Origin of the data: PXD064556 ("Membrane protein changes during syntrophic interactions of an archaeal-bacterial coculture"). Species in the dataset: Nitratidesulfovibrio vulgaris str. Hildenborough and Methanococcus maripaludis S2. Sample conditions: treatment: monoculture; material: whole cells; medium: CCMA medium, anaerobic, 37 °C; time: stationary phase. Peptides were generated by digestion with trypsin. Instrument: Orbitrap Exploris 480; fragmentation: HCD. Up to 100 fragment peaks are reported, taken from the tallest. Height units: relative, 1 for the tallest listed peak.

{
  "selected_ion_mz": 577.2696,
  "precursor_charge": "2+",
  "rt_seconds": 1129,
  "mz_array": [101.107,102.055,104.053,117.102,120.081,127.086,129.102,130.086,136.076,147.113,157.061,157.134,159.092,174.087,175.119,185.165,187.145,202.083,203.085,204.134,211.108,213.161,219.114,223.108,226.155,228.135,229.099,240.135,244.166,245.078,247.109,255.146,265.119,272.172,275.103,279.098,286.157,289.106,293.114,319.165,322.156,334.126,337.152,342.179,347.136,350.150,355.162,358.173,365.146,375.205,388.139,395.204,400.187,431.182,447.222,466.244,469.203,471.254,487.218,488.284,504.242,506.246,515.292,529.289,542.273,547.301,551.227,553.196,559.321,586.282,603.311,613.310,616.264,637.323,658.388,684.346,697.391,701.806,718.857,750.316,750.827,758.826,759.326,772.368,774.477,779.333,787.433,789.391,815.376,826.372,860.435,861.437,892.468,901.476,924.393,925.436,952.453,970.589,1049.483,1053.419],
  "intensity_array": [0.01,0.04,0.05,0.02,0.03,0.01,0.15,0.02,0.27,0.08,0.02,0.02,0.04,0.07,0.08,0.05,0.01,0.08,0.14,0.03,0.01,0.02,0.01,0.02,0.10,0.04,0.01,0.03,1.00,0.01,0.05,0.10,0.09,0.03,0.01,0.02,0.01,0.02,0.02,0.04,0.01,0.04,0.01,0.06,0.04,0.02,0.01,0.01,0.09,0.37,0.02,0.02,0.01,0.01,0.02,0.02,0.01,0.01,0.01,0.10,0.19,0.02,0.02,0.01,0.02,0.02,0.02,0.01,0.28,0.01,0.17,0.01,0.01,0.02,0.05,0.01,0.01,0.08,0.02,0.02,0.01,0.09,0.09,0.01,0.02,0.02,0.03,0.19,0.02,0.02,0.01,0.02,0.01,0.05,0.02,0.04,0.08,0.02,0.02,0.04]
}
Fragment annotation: 136.076 [Y immonium] | 504.242 [y5] | 789.391 [y7] | 603.311 [y6] | 129.102 [y1-H2O] | 365.146 [b3] | 147.113 [y1] | 202.083 [b2] | 952.453 [y8] | 174.087 [a2] | 159.092 [W immonium] | 347.136 [b3-H2O] | 319.165 [y3] | 204.134 [y2] | 130.086 [y1-NH3] | 551.227 [b4] | 447.222 [y4] | 395.204 [y7++] | 400.187 [internal VGQD] | 487.218 [y5-NH3] | 337.152 [a3] | 101.107 [K immonium] | 772.368 [y7-NH3] | 586.282 [y6-NH3]
Ranking:
1. NSYWVGQDGK (99%)
Molecular formula: C51H72N14O17
Theoretical neutral mass: 1152.5200 Da
Error: +4.0 ppm
Bond coverage: 8 of 9
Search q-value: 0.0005
Protein: Large ribosomal subunit protein eL15 (rpl15e, P61370)
Position in protein: 115-124
Protein's organism: Methanococcus maripaludis
Observed mass: 1152.525 Da
Cleavage: one end was not made by the enzyme